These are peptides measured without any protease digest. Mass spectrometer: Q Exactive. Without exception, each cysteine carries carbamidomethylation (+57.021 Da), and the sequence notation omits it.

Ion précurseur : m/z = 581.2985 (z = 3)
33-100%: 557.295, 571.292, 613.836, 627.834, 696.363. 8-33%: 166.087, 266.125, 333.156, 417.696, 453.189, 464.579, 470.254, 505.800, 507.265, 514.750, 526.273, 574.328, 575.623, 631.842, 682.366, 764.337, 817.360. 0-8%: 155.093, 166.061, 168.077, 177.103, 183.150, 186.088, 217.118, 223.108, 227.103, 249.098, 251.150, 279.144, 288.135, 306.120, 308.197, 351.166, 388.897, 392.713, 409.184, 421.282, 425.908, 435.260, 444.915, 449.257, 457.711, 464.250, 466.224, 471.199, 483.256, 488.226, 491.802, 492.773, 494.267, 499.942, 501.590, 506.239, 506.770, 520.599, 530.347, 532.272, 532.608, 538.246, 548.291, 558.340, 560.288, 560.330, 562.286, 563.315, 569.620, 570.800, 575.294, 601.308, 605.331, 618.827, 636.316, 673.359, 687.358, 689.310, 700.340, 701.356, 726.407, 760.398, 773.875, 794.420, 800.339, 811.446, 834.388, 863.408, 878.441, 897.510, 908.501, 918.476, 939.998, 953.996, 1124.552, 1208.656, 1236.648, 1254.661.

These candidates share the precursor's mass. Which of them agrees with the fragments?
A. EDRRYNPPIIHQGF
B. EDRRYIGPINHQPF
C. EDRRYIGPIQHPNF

EDRRYNPPIIHQGF, listed as A.

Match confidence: 99%
Peak identities:
ion	m/z
y1	166.087
y2	223.108
y3	351.166
y4	488.226
y5	601.308
y7	811.446
y8	908.501
y12^3+	499.942
b4^2+	279.144
b6	834.388
b6^2+	417.696
b7^2+	466.224
b8^2+	514.750
b9^2+	571.292
b10	1254.661
b10^2+	627.834
b11^2+	696.363
b12^2+	760.398
y3-H2O	333.156
y4-NH3	471.199
y7-NH3	794.420
b6-NH3	817.360
b6-NH3^2+	409.184
b7-NH3^2+	457.711
b8-NH3^2+	506.239
b9-NH3	1124.552
b9-H2O^2+	562.286
b10-H2O	1236.648
b10-H2O^2+	618.827
b11-H2O^2+	687.358
precursor-H2O^3+	575.294
precursor-NH3^3+	575.623
internal QG	186.088
internal IH	251.150
internal HQ	266.125
internal PPI	308.197
internal PPII	421.282
internal PPIIH	558.340